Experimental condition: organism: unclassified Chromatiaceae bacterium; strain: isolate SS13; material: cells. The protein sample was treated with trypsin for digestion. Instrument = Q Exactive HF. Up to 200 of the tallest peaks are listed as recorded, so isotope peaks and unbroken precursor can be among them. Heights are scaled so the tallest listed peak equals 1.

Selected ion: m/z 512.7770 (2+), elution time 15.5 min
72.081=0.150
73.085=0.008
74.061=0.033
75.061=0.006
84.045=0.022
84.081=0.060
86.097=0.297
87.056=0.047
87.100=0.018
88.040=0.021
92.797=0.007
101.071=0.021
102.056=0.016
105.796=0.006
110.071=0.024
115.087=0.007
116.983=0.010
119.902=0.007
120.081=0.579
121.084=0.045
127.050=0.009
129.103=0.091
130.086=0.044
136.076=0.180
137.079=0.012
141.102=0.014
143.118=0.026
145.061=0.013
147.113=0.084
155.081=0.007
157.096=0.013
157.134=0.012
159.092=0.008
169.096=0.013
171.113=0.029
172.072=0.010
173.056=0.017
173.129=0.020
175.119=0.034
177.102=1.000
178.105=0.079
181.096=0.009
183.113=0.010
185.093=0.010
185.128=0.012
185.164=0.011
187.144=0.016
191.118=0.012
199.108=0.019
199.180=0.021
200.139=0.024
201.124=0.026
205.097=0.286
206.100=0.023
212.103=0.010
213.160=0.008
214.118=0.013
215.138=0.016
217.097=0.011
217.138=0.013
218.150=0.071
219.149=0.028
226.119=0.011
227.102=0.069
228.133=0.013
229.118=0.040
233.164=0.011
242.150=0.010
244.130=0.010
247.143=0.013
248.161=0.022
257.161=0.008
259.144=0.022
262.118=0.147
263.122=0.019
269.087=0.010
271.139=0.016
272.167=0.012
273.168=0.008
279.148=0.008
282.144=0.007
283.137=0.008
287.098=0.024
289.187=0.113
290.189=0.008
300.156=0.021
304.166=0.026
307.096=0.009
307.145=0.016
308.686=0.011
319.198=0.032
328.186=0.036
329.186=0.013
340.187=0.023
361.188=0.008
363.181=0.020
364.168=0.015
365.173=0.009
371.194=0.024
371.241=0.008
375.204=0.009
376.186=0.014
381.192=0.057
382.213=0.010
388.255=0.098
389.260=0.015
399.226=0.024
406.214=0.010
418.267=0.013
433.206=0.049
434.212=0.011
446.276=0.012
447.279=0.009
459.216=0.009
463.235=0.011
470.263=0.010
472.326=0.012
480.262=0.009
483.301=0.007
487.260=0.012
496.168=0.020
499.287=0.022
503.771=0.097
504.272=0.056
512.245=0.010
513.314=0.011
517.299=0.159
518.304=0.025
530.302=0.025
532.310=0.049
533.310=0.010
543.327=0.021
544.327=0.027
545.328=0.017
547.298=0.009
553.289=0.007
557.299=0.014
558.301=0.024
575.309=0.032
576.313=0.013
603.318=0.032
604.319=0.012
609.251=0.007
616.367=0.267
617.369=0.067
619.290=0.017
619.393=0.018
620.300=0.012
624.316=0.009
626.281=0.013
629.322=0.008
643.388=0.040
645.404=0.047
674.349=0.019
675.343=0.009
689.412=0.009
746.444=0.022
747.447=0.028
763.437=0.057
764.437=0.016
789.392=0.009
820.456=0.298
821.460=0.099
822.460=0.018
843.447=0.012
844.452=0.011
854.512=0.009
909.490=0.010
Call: GFGFVEVAAK (confidence 0.99)
Elemental formula: C49H73N11O13
Theoretical neutral mass: 1023.5389 Da
Precursor mass error: +0.5 ppm
Intensity explained: 67%
Bond coverage: 8 of 9
Order taken from the database: G1-F2
Ions assigned:
* 147.113 = y1
* 218.150 = y2
* 289.187 = y3
* 388.255 = y4
* 517.299 = y5
* 616.367 = y6
* 308.686 = y6 2+
* 763.437 = y7
* 820.456 = y8
* 205.097 = b2
* 262.118 = b3
* 129.103 = y1-H2O
* 130.086 = y1-NH3
* 200.139 = y2-H2O
* 201.124 = y2-NH3
* 499.287 = y5-H2O
* 619.290 = b6-H2O
* 789.392 = b8-H2O
* 177.102 = a2
* 503.771 = p-H2O 2+
* 143.118 = internal-VA-CO
* 171.113 = internal-VA
* 219.149 = internal-FV-CO
* 229.118 = internal-VE
* 242.150 = internal-VAA
* 247.143 = internal-FV
* 282.144 = internal-EVA-H2O
* 300.156 = internal-EVA
* 304.166 = internal-GFV
* 328.186 = internal-VEV
* 371.194 = internal-EVAA
* 376.186 = internal-FVE
* 399.226 = internal-VEVA
* 433.206 = internal-GFVE
* 72.081 = imm V
* 84.045 = imm E-H2O
* 84.081 = imm K-NH3
* 102.056 = imm E
* 120.081 = imm F
* 73.085 = imm V 13C
* 121.084 = imm F 13C
* 178.105 = a2 13C
* 206.100 = b2 13C
* 263.122 = b3 13C
* 290.189 = y3 13C
* 389.260 = y4 13C
* 434.212 = internal-GFVE 13C
* 504.272 = p-H2O 2+ 13C
* 518.304 = y5 13C
* 617.369 = y6 13C
* 764.437 = y7 13C
* 821.460 = y8 13C
* 822.460 = y8 13C2